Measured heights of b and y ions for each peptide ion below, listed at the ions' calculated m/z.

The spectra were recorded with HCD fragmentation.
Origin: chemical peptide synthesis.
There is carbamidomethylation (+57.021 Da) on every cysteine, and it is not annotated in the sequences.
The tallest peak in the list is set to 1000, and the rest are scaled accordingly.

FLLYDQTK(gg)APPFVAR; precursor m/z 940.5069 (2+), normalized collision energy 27
[175.119 40] "y1"
[246.156 80] "y2"
[261.160 240] "b2"
[345.224 50] "y3"
[374.244 160] "b3"
[492.293 20] "y4"
[537.307 20] "b4"
[550.814 10] "y9^2+"
[589.346 80] "y5"
[614.844 20] "y10^2+"
[652.334 50] "b5"
[672.357 40] "y11^2+"
[686.398 1000] "y6"
[753.889 110] "y12^2+"
[757.436 390] "y7"
[780.393 40] "b6"
[810.431 110] "y13^2+"
[866.973 20] "y14^2+"
[881.440 40] "b7"
[999.573 190] "y8"
[1100.621 190] "y9"
[1123.578 60] "b8"
[1194.615 180] "b9"
[1228.680 100] "y10"
[1343.707 200] "y11"
[1506.770 80] "y12"
[1619.854 30] "y13"
[1634.858 10] "b13"

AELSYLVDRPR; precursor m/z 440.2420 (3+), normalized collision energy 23
[201.087 200] "b2"
[314.171 20] "b3"
[378.230 20] "y6^2+"
[428.273 30] "y3"
[459.761 70] "y7^2+"
[503.277 330] "y8^2+"
[559.819 1000] "y9^2+"
[624.341 110] "y10^2+"

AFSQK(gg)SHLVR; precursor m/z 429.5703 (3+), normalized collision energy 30
[175.119 220] "y1"
[219.113 180] "b2"
[262.669 30] "y4^2+"
[274.187 160] "y2"
[387.271 200] "y3"
[427.254 190] "y6^2+"
[491.283 80] "y7^2+"
[524.330 210] "y4"
[534.799 1000] "y8^2+"
[608.333 100] "y9^2+"
[611.362 400] "y5"
[853.500 260] "y6"

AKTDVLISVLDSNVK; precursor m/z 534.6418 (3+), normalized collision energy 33
[147.113 60] "y1"
[200.139 70] "b2"
[246.181 60] "y2"
[301.187 30] "b3"
[314.687 20] "b6^2+"
[338.187 60] "y6^2+"
[360.224 60] "y3"
[371.229 20] "b7^2+"
[387.721 10] "y7^2+"
[414.745 30] "b8^2+"
[416.214 50] "b4"
[447.256 330] "y4"
[515.282 260] "b5"
[562.283 690] "y5"
[628.366 630] "b6"
[675.367 1000] "y6"
[741.451 120] "b7"
[774.436 210] "y7"
[828.483 110] "b8"
[861.468 500] "y8"
[927.551 60] "b9"
[974.552 50] "y9"

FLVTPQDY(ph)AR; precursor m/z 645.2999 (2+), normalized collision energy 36
[175.119 160] "y1"
[246.156 20] "y2"
[261.160 730] "b2"
[360.228 70] "b3"
[415.166 450] "y6^2+"
[461.276 30] "b4"
[465.689 60] "y7^2+"
[489.186 180] "y3"
[604.213 170] "y4"
[732.271 40] "y5"
[829.324 1000] "y6"
[930.372 300] "y7"
[1029.440 220] "y8"
[1142.524 10] "y9"

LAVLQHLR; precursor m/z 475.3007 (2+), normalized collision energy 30
[175.119 100] "y1"
[185.128 720] "b2"
[284.197 410] "b3"
[288.203 70] "y2"
[333.706 320] "y5^2+"
[383.240 520] "y6^2+"
[418.759 350] "y7^2+"
[425.262 350] "y3"
[553.320 600] "y4"
[666.405 1000] "y5"
[765.473 860] "y6"
[836.510 280] "y7"

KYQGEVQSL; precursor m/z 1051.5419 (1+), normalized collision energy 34
[132.102 50] "y1"
[219.134 20] "y2"
[292.166 190] "b2"
[347.193 140] "y3"
[420.224 630] "b3"
[446.261 50] "y4"
[477.246 150] "b4"
[606.288 800] "b5"
[632.325 30] "y6"
[705.357 1000] "b6"
[760.384 110] "y7"
[833.415 470] "b7"
[920.447 200] "b8"
[923.447 50] "y8"

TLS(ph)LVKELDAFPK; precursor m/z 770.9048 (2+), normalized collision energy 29
[147.113 50] "y1"
[215.139 90] "b2"
[244.166 1000] "y2"
[382.137 50] "b3"
[391.234 100] "y3"
[462.271 370] "y4"
[540.273 50] "b9^2+"
[577.298 50] "y5"
[580.340 80] "y10^2+"
[663.839 120] "y11^2+"
[690.382 100] "y6"
[819.425 190] "y7"
[947.520 350] "y8"
[1046.588 160] "y9"
[1079.538 90] "b9"
[1159.672 110] "y10"
[1297.644 90] "b11"

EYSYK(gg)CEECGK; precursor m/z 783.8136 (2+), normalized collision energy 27
[147.113 50] "y1"
[204.134 180] "y2"
[293.113 160] "b2"
[364.165 280] "y3"
[380.145 90] "b3"
[493.208 140] "y4"
[512.713 240] "y7^2+"
[543.209 10] "b4"
[594.245 390] "y8^2+"
[622.250 210] "y5"
[637.761 700] "y9^2+"
[719.292 170] "y10^2+"
[782.281 1000] "y6"
[785.346 80] "b5"
[945.377 20] "b6"
[1024.419 610] "y7"
[1074.420 30] "b7"
[1187.482 270] "y8"
[1203.462 40] "b8"
[1274.514 470] "y9"
[1363.493 30] "b9"
[1420.514 10] "b10"

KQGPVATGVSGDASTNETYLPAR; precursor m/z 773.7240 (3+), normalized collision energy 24
[175.119 50] "y1"
[246.156 20] "y2"
[257.161 20] "b2"
[314.182 20] "b3"
[343.209 1000] "y3"
[370.208 20] "b8^2+"
[411.235 10] "b4"
[419.743 30] "b9^2+"
[456.293 400] "y4"
[463.259 40] "b10^2+"
[482.248 20] "y8^2+"
[510.303 90] "b5"
[532.772 30] "y9^2+"
[549.283 180] "b12^2+"
[576.288 60] "y10^2+"
[581.341 100] "b6"
[584.801 170] "b13^2+"
[611.807 20] "y11^2+"
[619.356 300] "y5"
[628.318 70] "b14^2+"
[678.841 20] "b15^2+"
[682.388 90] "b7"
[720.404 430] "y6"
[735.863 50] "b16^2+"
[739.410 80] "b8"
[741.347 20] "y14^2+"
[800.384 160] "b17^2+"
[819.392 10] "y16^2+"
[838.478 210] "b9"
[849.446 200] "y7"
[850.908 80] "b18^2+"
[905.434 20] "y18^2+"
[925.510 70] "b10"
[932.440 60] "b19^2+"
[963.489 260] "y8"
[982.532 30] "b11"
[988.982 70] "b20^2+"
[1064.537 150] "y9"
[1097.559 90] "b12"
[1151.569 180] "y10"
[1168.596 120] "b13"
[1222.606 40] "y11"
[1255.628 70] "b14"
[1337.633 10] "y12"
[1356.675 30] "b15"
[1394.655 30] "y13"
[1481.687 40] "y14"

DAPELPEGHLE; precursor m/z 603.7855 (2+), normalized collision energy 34
[148.060 100] "y1"
[187.071 90] "b2"
[261.145 80] "y2"
[284.124 80] "b3"
[341.164 40] "y6^2+"
[397.706 30] "y7^2+"
[398.203 100] "y3"
[413.167 120] "b4"
[455.225 170] "y4"
[510.753 530] "y9^2+"
[526.251 40] "b5"
[584.267 50] "y5"
[623.304 30] "b6"
[681.320 1000] "y6"
[794.404 310] "y7"
[923.447 90] "y8"
[1020.500 80] "y9"

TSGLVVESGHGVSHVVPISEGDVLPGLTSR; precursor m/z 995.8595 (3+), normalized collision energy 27
[246.108 74] "b3"
[359.193 130] "b4"
[458.261 148] "b5"
[533.304 19] "y5"
[557.329 56] "b6"
[630.357 333] "y6"
[674.336 278] "b14^2+"
[686.372 19] "b7"
[720.888 556] "y14^2+"
[723.870 574] "b15^2+"
[743.441 130] "y7"
[770.422 111] "y15^2+"
[773.404 1000] "b8"
[821.931 56] "b17^2+"
[842.509 74] "y8"
[878.473 111] "b18^2+"
[921.989 37] "b19^2+"
[932.002 37] "y18^2+"
[957.536 56] "y9"
[967.484 37] "b10"
[986.510 56] "b20^2+"
[1010.047 37] "y20^2+"
[1014.558 167] "y10"
[1015.021 37] "b21^2+"
[1072.535 74] "b22^2+"
[1078.577 37] "y21^2+"
[1107.087 56] "y22^2+"
[1122.069 93] "b23^2+"
[1123.574 56] "b12"
[1143.600 93] "y11"
[1150.603 74] "y23^2+"
[1178.611 111] "b24^2+"
[1210.606 37] "b13"
[1215.125 148] "y24^2+"
[1230.632 222] "y12"
[1264.659 222] "y25^2+"
[1314.193 93] "y26^2+"
[1343.717 37] "y13"
[1347.665 19] "b14"
[1440.769 704] "y14"
[1442.762 111] "y29^2+"
[1446.734 74] "b15"
[1539.838 93] "y15"
[1545.802 259] "b16"